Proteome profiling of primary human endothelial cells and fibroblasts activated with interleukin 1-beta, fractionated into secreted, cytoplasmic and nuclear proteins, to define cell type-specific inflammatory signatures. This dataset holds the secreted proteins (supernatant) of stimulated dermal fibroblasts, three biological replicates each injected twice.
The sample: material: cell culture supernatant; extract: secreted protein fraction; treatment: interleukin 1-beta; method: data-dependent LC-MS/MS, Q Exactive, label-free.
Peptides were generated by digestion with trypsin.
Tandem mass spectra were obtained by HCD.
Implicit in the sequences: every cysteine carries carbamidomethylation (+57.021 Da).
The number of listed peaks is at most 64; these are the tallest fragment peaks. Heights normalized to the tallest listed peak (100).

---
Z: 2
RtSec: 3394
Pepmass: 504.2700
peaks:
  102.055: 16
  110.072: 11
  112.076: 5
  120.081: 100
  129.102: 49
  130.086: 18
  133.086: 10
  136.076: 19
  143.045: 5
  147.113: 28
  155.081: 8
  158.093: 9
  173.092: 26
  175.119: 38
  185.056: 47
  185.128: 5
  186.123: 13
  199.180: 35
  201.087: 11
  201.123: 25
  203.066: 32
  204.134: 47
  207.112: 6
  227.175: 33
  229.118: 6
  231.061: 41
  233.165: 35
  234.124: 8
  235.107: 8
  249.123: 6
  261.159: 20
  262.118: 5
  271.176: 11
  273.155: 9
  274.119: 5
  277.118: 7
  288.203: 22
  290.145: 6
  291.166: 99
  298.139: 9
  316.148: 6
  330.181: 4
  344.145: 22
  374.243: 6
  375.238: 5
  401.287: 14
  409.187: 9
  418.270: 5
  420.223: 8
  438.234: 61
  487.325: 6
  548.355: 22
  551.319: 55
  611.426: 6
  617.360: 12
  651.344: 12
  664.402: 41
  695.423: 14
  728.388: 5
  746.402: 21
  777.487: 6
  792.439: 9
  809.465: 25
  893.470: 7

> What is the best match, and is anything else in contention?
1) DDIILFSGK | highly likely

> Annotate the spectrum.
mz,ion
120.081,F immonium
129.102,y1-H2O
130.086,y1-NH3
147.113,y1
186.123,y2-H2O
199.180,internal-II-CO
201.123,internal-DI-CO
203.066,a2
204.134,y2
207.112,internal-FS-CO
227.175,internal-II
229.118,internal-DI
231.061,b2
233.165,internal-LF-CO
235.107,internal-FS
261.159,internal-LF
273.155,y3-H2O
291.166,y3
316.148,a3
344.145,b3
374.243,internal-ILF
420.223,y4-H2O
438.234,y4
487.325,internal-IILF
551.319,y5
664.402,y6
777.487,y7

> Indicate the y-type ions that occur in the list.
y1, y2, y3, y4, y5, y6 and y7.

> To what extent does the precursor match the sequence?
theoretical_mz=504.2740; error=-8.0 ppm.